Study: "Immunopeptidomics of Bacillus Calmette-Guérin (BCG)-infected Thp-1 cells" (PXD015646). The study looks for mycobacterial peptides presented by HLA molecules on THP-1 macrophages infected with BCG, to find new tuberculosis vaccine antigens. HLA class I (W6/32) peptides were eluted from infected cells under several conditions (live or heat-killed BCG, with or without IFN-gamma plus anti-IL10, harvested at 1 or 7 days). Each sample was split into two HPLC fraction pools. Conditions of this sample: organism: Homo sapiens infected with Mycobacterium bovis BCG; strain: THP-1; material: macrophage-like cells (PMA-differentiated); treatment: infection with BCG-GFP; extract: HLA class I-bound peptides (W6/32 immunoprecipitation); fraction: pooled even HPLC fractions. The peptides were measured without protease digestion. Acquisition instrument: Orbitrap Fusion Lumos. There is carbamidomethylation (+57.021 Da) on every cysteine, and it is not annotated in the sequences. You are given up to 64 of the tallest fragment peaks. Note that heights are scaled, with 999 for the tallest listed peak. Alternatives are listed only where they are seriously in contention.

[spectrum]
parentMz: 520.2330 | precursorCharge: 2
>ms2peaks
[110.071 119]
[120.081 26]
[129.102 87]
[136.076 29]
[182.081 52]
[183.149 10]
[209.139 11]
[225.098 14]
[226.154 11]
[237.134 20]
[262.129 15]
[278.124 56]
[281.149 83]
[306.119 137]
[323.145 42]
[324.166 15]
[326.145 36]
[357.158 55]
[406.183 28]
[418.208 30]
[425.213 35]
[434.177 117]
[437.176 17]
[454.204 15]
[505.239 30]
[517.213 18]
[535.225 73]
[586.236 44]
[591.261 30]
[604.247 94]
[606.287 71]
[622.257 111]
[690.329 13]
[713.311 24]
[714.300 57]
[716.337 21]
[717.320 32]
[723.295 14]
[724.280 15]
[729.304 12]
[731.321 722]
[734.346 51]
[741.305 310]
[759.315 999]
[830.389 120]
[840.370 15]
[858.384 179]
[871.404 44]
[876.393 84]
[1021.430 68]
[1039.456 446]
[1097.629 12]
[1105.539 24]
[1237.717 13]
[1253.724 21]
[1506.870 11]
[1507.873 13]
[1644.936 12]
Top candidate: [-17.0265]-QGHQTSHVY, probability 99%
Mods: cyclisation to pyroglutamate on the N-terminus
Share of listed intensity explained: 86%
Bond coverage: 7 of 8
Protein match: TGF-beta-activated kinase 1 and MAP3K7-binding protein 2 (TAB2, Q9NYJ8)
Observed mass: 1038.451 Da
Ions assigned: 182.081 y1, 281.149 y2, 418.208 y3, 505.239 y4, 606.287 y5, 734.346 y6, 871.404 y7, 306.119 b3, 434.177 b4, 535.225 b5, 622.257 b6, 759.315 b7, 858.384 b8, 716.337 y6-H2O, 717.320 y6-NH3, 517.213 b5-H2O, 604.247 b6-H2O, 741.305 b7-H2O, 840.370 b8-H2O, 278.124 a3, 406.183 a4, 731.321 a7, 830.389 a8, 1039.456 parent, 209.139 internal HV-CO, 225.098 internal SH, 237.134 internal HV, 323.145 internal GHQ, 324.166 internal SHV, 326.145 internal TSH, 425.213 internal TSHV, 454.204 internal HQTS, 110.071 imm. H, 136.076 imm. Y